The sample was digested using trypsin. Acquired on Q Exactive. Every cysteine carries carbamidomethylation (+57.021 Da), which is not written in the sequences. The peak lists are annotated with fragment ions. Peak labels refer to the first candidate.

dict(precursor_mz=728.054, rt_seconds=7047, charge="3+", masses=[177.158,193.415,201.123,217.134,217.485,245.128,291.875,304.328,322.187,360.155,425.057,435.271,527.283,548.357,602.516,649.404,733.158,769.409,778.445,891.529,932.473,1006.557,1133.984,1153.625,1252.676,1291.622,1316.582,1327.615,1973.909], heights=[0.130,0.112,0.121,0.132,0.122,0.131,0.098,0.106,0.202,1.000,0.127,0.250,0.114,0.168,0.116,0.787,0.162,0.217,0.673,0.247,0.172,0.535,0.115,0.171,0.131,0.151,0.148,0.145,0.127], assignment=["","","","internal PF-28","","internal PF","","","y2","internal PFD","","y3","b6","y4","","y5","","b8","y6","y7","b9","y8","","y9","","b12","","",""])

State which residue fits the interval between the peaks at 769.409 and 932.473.
The step is 163.064; tyrosine (Y) has residue mass 163.063 and matches it.

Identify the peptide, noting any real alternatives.
APTSGIIEYPFDLETIIFR
Probability: 0.99

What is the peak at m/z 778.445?
That peak, m/z 778.445, is y6: the last 6 residues (ETIIFR), charge 1+.